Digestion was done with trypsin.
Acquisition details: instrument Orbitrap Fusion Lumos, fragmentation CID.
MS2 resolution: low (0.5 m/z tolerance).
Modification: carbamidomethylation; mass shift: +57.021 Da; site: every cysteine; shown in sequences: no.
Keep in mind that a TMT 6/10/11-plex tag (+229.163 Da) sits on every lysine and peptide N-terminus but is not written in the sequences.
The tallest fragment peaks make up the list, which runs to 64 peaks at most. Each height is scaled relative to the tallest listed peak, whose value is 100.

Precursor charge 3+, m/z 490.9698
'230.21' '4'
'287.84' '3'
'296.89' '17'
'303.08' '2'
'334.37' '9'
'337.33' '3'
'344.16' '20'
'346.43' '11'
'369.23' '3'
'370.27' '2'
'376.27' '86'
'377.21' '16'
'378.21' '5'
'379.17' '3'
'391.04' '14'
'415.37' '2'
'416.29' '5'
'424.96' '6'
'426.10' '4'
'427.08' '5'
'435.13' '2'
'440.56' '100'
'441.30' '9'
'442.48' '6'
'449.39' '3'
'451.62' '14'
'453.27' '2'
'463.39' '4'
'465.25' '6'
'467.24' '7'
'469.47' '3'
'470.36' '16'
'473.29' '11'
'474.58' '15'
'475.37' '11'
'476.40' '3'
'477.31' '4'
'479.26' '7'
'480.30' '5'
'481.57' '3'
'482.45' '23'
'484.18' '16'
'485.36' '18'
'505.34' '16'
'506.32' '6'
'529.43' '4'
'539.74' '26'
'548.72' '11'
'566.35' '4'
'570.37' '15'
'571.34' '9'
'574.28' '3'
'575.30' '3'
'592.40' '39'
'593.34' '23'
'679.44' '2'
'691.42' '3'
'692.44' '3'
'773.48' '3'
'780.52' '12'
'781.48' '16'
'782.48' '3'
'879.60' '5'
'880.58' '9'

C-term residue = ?
Residue: lysine (K).

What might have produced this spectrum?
{"PGSVPLVSEK": "very strong"}

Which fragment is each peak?
- 296.89: y_3^2
- 334.37: b_5^2
- 346.43: y_4^2
- 376.27: y_1
- 377.21: y_1 13C
- 391.04: b_6^2
- 440.56: b_7^2
- 451.62: y_6^2
- 453.27: b_3-H2O
- 484.18: b_8^2
- 485.36: precursor-H2O^3
- 505.34: y_2
- 506.32: y_2 13C
- 548.72: b_9^2
- 570.37: b_4
- 575.30: y_3-NH3
- 592.40: y_3
- 691.42: y_4
- 780.52: b_6
- 879.60: b_7